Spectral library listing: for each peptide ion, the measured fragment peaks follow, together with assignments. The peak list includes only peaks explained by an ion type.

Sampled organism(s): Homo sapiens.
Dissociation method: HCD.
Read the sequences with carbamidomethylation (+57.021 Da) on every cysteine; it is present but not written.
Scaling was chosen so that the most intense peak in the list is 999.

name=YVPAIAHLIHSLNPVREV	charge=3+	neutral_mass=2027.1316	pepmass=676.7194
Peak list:
235.144: 999 "a2"
136.076: 803 "imm. Y"
913.511: 420 "y8"
599.352: 378 "y5"
713.395: 320 "y6"
603.362: 297 "int PAIAHL"
707.403: 290 "y12^2"
322.188: 267 "int IAH"
742.921: 256 "y13^2"
490.278: 250 "int PAIAH"
799.463: 237 "y14^2"
834.981: 236 "y15^2"
589.341: 195 "y16^3"
282.182: 187 "int PAI"
525.789: 174 "y9^2"
263.139: 159 "b2"
435.272: 150 "int IAHL"
353.218: 109 "int PAIA"
364.235: 76 "int HLI"
638.873: 64 "y11^2"
393.225: 61 "int AIAH"
582.328: 50 "y10^2"
300.179: 49 "y5^2"
Estimated probability: 99%

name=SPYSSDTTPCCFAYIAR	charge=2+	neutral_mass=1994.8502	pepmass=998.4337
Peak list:
1157.523: 999 "y9"
136.076: 859 "imm. Y"
185.092: 517 "b2"
157.097: 465 "a2"
348.155: 363 "b3"
330.144: 243 "b3-H2O"
175.119: 191 "y1"
1258.572: 185 "y10"
435.189: 169 "b4"
233.128: 166 "int PY-CO"
246.156: 163 "y2"
637.245: 158 "b6"
1359.621: 144 "y11"
417.177: 132 "b4-H2O"
261.123: 124 "int PY"
359.240: 118 "y3"
522.305: 103 "y4"
550.215: 103 "int PYSSD"
1474.640: 100 "y12"
593.341: 100 "y5"
1561.674: 97 "y13"
1648.715: 93 "y14"
504.209: 82 "b5-H2O"
720.284: 75 "b7-H2O"
619.232: 73 "b6-H2O"
821.333: 69 "b8-H2O"
900.442: 67 "y7"
1060.473: 64 "y8"
251.102: 59 "int YS"
740.410: 59 "y6"
120.081: 52 "imm. F"
579.264: 51 "y9^2"
738.288: 42 "b7"
799.287: 39 "int PCCFAY"
407.194: 38 "a4"
636.224: 33 "int PCCFA"
839.336: 33 "b8"
258.089: 31 "int PC"
223.108: 30 "int YS-CO"
453.163: 29 "int YSSD"
133.043: 29 "imm. C(cam)"
522.222: 27 "b5"
418.123: 26 "int PCC"
1140.501: 26 "y9-NH3"
290.099: 25 "int SSD"
629.789: 23 "y10^2"
112.087: 23 "imm. R-NH3"
320.162: 21 "a3"
945.910: 20 "y16-H2O^2"
391.146: 19 "int SSDT"
Estimated probability: 99%

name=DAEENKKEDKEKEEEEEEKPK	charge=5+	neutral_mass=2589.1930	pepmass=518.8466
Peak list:
515.445: 999 "parent-NH3^5"
515.245: 796 "parent-H2O^5"
515.645: 773 "parent-NH3^5 13C"
187.071: 636 "b2"
515.846: 399 "parent-NH3^5 13C2"
496.042: 331 "y20^5 13C"
244.165: 303 "y2"
496.242: 282 "y20^5 13C2"
495.841: 247 "y20^5"
630.347: 210 "y5"
501.302: 200 "y4"
242.150: 178 "y4-H2O^2"
759.375: 165 "y6"
496.440: 160 "y20^5 13C3"
516.046: 144 "parent-NH3^5 13C3"
654.290: 126 "b16^3"
306.671: 122 "y5-H2O^2"
511.256: 112 "y12^3"
549.596: 108 "y13^3"
372.261: 105 "y3"
611.282: 104 "b15^3"
500.231: 100 "y8-H2O^2"
251.155: 94 "y4^2"
635.305: 92 "y15^3"
697.307: 87 "b17^3"
592.613: 87 "y14^3"
226.155: 80 "y2-H2O"
371.193: 78 "y6-H2O^2"
888.414: 76 "y7"
716.013: 75 "y17^3"
316.113: 72 "b3"
629.295: 64 "y10-NH3^2"
702.323: 59 "y11^2"
530.237: 59 "b9^2"
823.881: 56 "y13^2"
Estimated probability: 99%